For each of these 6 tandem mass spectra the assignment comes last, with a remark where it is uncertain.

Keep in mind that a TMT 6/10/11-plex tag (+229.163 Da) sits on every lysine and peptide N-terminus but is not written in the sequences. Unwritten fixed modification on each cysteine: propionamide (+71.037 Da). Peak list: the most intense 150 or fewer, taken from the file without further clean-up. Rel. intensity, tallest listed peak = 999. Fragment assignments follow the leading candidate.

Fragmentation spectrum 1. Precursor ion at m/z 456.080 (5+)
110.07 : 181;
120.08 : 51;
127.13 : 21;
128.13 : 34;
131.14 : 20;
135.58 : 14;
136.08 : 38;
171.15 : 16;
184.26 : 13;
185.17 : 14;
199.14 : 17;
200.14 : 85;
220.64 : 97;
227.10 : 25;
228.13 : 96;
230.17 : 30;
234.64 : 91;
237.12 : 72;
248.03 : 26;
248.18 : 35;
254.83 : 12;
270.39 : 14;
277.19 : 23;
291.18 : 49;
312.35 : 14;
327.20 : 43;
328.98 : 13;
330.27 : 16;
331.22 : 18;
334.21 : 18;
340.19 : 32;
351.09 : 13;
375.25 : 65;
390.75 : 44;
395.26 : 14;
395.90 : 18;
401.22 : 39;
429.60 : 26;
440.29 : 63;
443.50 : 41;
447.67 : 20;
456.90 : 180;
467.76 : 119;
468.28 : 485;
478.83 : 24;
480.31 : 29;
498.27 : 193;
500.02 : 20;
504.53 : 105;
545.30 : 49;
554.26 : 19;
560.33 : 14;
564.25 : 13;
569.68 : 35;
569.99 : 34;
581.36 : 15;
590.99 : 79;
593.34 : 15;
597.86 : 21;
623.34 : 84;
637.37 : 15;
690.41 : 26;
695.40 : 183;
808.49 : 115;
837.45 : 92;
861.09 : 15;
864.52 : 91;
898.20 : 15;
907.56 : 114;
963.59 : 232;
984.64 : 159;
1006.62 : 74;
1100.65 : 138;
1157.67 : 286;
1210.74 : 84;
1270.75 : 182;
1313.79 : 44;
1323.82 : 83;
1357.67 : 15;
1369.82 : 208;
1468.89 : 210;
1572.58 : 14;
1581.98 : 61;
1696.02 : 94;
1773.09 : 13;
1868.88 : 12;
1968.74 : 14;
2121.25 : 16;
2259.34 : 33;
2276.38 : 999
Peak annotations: 1696.02 -> y11+ | 331.22 -> b1+ +T | 468.28 -> b2+ +H | 234.64 -> b2++ | 291.18 -> b3++ +L | 440.29 -> a2+ | 2276.38 -> parent+ | 110.07 -> imm(H) | 136.08 -> imm(Y) | 230.17 -> tag ion | 127.13 -> reporter ion | 128.13 -> reporter ion | 131.14 -> reporter ion
Best hit: THLSELVYRASGKK
Confidence in the match: tentative
Other contenders: nothing close

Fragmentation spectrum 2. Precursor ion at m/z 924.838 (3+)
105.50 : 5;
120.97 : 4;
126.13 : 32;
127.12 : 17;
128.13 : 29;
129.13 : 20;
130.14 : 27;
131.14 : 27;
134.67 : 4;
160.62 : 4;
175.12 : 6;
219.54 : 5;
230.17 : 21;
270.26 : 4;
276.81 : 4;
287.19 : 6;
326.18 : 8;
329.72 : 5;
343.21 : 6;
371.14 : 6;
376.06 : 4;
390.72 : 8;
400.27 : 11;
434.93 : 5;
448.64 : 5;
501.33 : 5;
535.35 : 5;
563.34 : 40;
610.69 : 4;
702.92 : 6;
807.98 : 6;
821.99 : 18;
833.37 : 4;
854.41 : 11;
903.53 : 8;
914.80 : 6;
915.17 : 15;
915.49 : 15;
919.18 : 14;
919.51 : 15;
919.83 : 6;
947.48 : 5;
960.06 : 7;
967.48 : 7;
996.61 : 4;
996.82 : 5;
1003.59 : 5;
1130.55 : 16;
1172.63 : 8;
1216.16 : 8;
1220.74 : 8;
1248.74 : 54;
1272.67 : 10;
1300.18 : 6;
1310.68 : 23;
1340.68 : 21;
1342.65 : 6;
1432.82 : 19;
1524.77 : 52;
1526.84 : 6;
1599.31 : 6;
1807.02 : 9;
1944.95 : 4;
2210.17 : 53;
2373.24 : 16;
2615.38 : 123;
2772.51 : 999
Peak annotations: 175.12 -> y1+ +R | 343.21 -> y3+ +PA | 854.41 -> y8+ | 967.48 -> y9+ +I | 1130.55 -> y10+ +Y | 1340.68 -> y12+ +PI | 1524.77 -> y14+ +PS | 2210.17 -> y19+ | 2373.24 -> y20+ +Y | 287.19 -> b1+ +G | 400.27 -> b2+ +L | 563.34 -> b3+ +Y | 1248.74 -> b8+ | 1432.82 -> b10+ +PS | 821.99 -> b12++ +PI | 960.06 -> b14++ +YI | 326.18 -> y3-NH3+ | 535.35 -> a3+ | 1220.74 -> a8+ | 2772.51 -> parent+ | 230.17 -> tag ion | 126.13 -> reporter ion | 127.12 -> reporter ion | 128.13 -> reporter ion | 129.13 -> reporter ion | 130.14 -> reporter ion | 131.14 -> reporter ion
Best hit: GLYPGSSKPSPIYISSYSSPAR
Confidence in the match: good
Other contenders: nothing close

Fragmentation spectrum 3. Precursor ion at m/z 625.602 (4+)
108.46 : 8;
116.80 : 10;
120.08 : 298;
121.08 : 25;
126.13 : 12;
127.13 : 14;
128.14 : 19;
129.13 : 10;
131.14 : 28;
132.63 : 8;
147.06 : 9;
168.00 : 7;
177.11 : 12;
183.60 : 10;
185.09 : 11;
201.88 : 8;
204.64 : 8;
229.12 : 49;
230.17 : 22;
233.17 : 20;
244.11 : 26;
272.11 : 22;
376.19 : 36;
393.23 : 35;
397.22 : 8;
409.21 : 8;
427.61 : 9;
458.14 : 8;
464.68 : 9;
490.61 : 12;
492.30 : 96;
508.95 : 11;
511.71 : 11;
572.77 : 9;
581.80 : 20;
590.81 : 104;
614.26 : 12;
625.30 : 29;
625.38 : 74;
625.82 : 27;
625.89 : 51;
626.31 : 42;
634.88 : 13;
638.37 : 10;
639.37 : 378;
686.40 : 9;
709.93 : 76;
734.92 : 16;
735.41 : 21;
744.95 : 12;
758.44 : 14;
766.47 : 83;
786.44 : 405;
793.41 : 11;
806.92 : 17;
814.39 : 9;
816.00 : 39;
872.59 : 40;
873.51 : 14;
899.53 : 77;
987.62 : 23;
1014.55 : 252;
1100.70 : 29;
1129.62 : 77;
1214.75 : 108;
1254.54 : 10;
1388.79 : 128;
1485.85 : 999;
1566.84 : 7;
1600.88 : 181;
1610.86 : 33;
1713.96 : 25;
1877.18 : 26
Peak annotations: 872.59 -> y5+ | 987.62 -> y6+ +D | 1100.70 -> y7+ +L | 1214.75 -> y8+ +N | 1388.79 -> y9+ +C | 1485.85 -> y10+ +P | 1600.88 -> y11+ +D | 1713.96 -> y12+ +L | 393.23 -> b1+ +Y | 492.30 -> b2+ +V | 639.37 -> b3+ +F | 786.44 -> b4+ +F | 899.53 -> b5+ +L | 1014.55 -> b6+ +D | 734.92 -> y10-NH3++ | 758.44 -> a4+ | 229.12 -> int(LD) | 244.11 -> int(PC-CO) | 272.11 -> int(PC) | 376.19 -> int(FLD) | 120.08 -> imm(F) | 230.17 -> tag ion | 126.13 -> reporter ion | 127.13 -> reporter ion | 128.14 -> reporter ion | 129.13 -> reporter ion | 131.14 -> reporter ion | 121.08 -> imm(F) 13C
Best hit: YVFFLDPCNLDLINRK
Confidence in the match: firm
Other contenders: nothing close

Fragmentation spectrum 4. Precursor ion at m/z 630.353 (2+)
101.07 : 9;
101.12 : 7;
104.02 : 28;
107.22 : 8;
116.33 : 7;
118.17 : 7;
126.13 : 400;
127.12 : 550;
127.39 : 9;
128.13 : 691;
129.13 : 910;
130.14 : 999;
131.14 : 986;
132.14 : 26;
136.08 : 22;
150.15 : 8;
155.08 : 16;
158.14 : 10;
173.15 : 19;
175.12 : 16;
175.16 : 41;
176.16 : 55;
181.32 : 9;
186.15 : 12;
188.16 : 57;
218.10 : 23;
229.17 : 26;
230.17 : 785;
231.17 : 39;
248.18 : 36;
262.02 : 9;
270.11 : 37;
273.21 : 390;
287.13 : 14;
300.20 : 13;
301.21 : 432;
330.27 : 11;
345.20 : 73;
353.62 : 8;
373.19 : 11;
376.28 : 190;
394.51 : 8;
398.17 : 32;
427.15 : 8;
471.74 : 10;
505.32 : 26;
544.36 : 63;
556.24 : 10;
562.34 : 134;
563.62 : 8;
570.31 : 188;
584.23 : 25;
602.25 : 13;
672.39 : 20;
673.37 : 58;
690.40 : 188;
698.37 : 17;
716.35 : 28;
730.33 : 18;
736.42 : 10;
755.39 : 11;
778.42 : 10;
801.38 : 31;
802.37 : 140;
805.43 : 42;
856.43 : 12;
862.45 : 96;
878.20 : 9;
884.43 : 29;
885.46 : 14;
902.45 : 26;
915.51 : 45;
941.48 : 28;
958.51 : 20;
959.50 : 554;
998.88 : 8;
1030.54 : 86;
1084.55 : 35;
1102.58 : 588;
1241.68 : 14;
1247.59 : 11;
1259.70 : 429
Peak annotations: 376.28 -> y1+ +K | 505.32 -> y2+ +E | 562.34 -> y3+ +G | 690.40 -> y4+ +Q | 805.43 -> y5+ +D | 862.45 -> y6+ +G | 959.50 -> y7+ +P | 301.21 -> b1+ +A | 570.31 -> b4+ +PGD | 698.37 -> b5+ +Q | 755.39 -> b6+ +G | 884.43 -> b7+ +E | 672.39 -> y4-H2O+ | 673.37 -> y4-NH3+ | 471.74 -> y7-NH3++ | 273.21 -> a1+ | 856.43 -> a7+ | 1259.70 -> parent+ | 155.08 -> int(PG) | 270.11 -> int(PGD) | 398.17 -> int(PGDQ) | 584.23 -> int(PGDQGE) | 101.07 -> imm(Q) | 230.17 -> tag ion | 126.13 -> reporter ion | 127.12 -> reporter ion | 128.13 -> reporter ion | 129.13 -> reporter ion | 130.14 -> reporter ion | 131.14 -> reporter ion | 132.14 -> reporter ion 13C | 231.17 -> tag ion 13C
Best hit: APGDQGEK
Confidence in the match: firm
Other contenders: nothing close

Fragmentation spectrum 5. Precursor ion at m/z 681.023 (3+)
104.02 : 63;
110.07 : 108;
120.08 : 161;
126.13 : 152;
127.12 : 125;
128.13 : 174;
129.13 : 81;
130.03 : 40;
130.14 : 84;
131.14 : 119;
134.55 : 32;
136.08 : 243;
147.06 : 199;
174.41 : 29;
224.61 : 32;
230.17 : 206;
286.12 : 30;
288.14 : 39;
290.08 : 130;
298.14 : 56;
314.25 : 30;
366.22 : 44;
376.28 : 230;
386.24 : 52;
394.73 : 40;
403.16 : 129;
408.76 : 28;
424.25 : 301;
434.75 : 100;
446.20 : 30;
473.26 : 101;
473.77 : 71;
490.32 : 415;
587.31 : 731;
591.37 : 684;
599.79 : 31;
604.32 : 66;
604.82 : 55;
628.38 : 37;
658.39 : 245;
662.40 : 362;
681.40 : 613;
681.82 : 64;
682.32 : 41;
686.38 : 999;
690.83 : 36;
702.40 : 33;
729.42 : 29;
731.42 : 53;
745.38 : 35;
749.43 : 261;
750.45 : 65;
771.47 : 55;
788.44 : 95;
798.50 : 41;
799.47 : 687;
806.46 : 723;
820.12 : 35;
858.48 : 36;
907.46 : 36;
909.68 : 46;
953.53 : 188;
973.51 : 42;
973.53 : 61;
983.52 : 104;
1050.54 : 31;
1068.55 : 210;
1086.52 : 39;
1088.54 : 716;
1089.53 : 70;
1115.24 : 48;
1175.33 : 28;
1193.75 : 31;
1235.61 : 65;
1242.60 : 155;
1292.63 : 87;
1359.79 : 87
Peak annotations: 376.28 -> y1+ +K | 490.32 -> y2+ +N | 591.37 -> y3+ +T | 662.40 -> y4+ +A | 749.43 -> y5+ +S | 806.46 -> y6+ +G | 953.53 -> y7+ +F | 1068.55 -> y8+ +D | 1242.60 -> y9+ +C | 424.25 -> b2+ +GH | 587.31 -> b3+ +Y | 686.38 -> b4+ +V | 799.47 -> b5+ +L | 973.51 -> b6+ +C | 1088.54 -> b7+ +D | 1235.61 -> b8+ +F | 1292.63 -> b9+ +G | 731.42 -> y5-H2O+ | 366.22 -> y5-H2O++ | 788.44 -> y6-H2O+ | 394.73 -> y6-H2O++ | 1050.54 -> y8-H2O+ | 658.39 -> a4+ | 288.14 -> int(LC) | 290.08 -> int(CD) | 403.16 -> int(LCD) | 110.07 -> imm(H) | 120.08 -> imm(F) | 136.08 -> imm(Y) | 230.17 -> tag ion | 126.13 -> reporter ion | 127.12 -> reporter ion | 128.13 -> reporter ion | 129.13 -> reporter ion | 130.14 -> reporter ion | 131.14 -> reporter ion
Best hit: GHYVLCDFGSATNK
Confidence in the match: firm
Other contenders: nothing close

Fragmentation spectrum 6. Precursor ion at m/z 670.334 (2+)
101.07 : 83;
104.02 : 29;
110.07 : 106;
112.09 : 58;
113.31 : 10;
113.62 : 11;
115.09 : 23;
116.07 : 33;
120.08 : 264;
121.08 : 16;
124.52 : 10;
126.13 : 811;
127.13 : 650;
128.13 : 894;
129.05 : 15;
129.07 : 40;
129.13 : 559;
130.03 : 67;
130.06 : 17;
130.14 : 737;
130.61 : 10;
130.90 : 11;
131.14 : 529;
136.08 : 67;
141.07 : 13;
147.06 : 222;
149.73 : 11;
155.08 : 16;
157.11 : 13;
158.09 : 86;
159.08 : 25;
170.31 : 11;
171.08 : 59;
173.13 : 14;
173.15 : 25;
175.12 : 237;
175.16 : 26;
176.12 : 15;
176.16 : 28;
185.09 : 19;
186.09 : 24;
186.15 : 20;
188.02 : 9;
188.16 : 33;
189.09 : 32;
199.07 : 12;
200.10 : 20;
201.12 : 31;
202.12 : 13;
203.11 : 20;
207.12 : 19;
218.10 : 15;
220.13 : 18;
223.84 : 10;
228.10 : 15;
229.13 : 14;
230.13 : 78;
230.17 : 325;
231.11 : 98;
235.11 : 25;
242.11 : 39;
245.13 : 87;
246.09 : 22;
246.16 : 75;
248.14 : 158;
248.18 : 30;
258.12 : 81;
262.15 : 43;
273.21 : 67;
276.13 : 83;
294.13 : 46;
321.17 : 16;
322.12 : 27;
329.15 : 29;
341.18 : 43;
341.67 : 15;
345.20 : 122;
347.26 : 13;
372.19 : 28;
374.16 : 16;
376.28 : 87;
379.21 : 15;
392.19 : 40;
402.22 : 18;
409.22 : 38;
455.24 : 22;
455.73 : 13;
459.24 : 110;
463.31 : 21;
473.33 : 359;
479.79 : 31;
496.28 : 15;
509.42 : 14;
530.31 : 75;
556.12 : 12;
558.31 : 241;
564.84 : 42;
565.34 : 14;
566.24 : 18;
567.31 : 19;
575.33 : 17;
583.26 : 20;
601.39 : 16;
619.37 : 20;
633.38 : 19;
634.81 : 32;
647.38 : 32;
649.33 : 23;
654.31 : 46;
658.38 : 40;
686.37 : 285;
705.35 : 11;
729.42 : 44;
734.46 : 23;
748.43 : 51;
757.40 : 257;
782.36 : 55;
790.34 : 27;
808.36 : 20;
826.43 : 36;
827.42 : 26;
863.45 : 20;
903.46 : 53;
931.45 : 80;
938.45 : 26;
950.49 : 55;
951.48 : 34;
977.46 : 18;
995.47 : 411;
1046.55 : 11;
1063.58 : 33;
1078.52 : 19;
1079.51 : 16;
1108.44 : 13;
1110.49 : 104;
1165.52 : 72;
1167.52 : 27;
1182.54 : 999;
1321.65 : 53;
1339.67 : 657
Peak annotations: 175.12 -> y1+ +R | 262.15 -> y2+ +S | 409.22 -> y3+ +F | 583.26 -> y4+ +C | 654.31 -> y5+ +A | 782.36 -> y6+ +Q | 938.45 -> y8+ +GV | 995.47 -> y9+ +G | 345.20 -> b1+ +D | 402.22 -> b2+ +G | 459.24 -> b3+ +G | 558.31 -> b4+ +V | 686.37 -> b5+ +Q | 757.40 -> b6+ +A | 931.45 -> b7+ +C | 1078.52 -> b8+ +F | 157.11 -> y1-H2O+ | 158.09 -> y1-NH3+ | 245.13 -> y2-NH3+ | 392.19 -> y3-NH3+ | 566.24 -> y4-NH3+ | 977.46 -> y9-H2O+ | 530.31 -> a4+ | 903.46 -> a7+ | 1339.67 -> parent+ | 101.07 -> imm(Q) | 112.09 -> imm(R-NH3) | 120.08 -> imm(F) | 230.17 -> tag ion | 126.13 -> reporter ion | 127.13 -> reporter ion | 128.13 -> reporter ion | 129.13 -> reporter ion | 130.14 -> reporter ion | 131.14 -> reporter ion | 121.08 -> imm(F) 13C | 176.12 -> y1+ 13C
Best hit: DGGVQACFSR
Confidence in the match: firm
Other contenders: nothing close

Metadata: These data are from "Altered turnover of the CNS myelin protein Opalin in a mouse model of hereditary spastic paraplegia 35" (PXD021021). Organism: Mus musculus. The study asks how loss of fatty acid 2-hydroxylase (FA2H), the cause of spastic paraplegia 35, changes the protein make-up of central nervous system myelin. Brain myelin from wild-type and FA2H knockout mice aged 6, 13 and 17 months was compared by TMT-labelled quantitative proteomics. The peptides result from digestion with trypsin. MS used: LTQ Orbitrap Velos. Peaks come from MaxQuant's processed lists, in which most multiply charged fragments are given as 1+.